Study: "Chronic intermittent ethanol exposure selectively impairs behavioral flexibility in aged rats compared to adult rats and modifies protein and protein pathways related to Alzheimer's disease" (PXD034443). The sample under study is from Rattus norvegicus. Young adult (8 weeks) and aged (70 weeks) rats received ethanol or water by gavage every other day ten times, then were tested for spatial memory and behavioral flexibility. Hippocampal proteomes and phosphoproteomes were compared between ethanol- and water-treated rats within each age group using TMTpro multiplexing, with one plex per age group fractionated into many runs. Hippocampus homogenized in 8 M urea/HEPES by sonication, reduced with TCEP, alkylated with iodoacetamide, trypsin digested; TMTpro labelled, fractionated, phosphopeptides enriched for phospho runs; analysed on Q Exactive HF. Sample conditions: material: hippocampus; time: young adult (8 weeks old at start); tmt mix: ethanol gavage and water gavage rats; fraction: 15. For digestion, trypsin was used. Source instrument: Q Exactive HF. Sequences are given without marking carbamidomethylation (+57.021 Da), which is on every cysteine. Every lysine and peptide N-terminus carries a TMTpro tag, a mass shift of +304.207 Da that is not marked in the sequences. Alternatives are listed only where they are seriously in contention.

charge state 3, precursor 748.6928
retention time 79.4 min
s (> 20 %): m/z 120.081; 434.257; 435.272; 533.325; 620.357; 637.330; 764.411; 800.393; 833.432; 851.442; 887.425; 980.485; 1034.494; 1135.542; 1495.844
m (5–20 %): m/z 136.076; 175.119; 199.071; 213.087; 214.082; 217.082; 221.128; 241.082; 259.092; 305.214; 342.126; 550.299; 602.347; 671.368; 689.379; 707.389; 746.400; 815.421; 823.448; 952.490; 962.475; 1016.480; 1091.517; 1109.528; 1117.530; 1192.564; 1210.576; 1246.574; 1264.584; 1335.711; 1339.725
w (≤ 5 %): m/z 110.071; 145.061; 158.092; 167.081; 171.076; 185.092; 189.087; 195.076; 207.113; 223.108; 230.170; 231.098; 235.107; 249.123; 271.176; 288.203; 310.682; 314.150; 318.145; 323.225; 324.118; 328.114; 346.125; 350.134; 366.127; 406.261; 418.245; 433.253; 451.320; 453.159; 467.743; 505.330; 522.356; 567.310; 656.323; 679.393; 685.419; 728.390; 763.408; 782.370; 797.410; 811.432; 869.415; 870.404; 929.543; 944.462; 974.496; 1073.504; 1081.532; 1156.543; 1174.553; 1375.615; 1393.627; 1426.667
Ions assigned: 175.119 is y1 +R, 288.203 is y2 +L, 435.272 is y3 +F, 550.299 is y4 +D, 637.330 is y5 +S, 800.393 is y6 +Y, 887.425 is y7 +S, 1034.494 is y8 +F, 1135.542 is y9 +T, 1264.584 is y10 +E, 1393.627 is y11 +E, 434.257 is b1 +E, 533.325 is b2 +V, 620.357 is b3 +S, 707.389 is b4 +S, 764.411 is b5 +G, 851.442 is b6 +S, 980.485 is b7 +E, 1109.528 is b8 +E, 1210.576 is b9 +T, 158.092 is y1-NH3, 271.176 is y2-NH3, 418.245 is y3-NH3, 869.415 is y7-H2O, 870.404 is y7-NH3, 1016.480 is y8-H2O, 1117.530 is y9-H2O, 1246.574 is y10-H2O, 1375.615 is y11-H2O, 602.347 is b3-H2O, 689.379 is b4-H2O, 746.400 is b5-H2O, 833.432 is b6-H2O, 962.475 is b7-H2O, 1091.517 is b8-H2O, 1192.564 is b9-H2O, 1426.667 is b11-H2O, 406.261 is a1, 505.330 is a2, 679.393 is a4, 823.448 is a6, 952.490 is a7, 1081.532 is a8, 145.061 is internal SG, 189.087 is internal SE-CO, 199.071 is internal SE-H2O, 207.113 is internal FS-CO, 213.087 is internal ET-H2O, 217.082 is internal SE, 221.128 is internal TF-CO, 231.098 is internal ET, 235.107 is internal FS, 241.082 is internal EE-H2O, 249.123 is internal TF, 259.092 is internal EE, 328.114 is internal SEE-H2O, 346.125 is internal SEE, 350.134 is internal SDF, 366.127 is internal YSD, 453.159 is internal SYSD, 120.081 is immonium F, 136.076 is immonium Y, 305.214 is intact tag
Leading candidate: EVSSGSEETFSYSDFLR (prob. 99%)
Mods: only the fixed ones
Chemical formula: C92[13C]7H147N21[15N]2O36
Monoisotopic mass: 2243.0555 Da
Explained intensity: 85%
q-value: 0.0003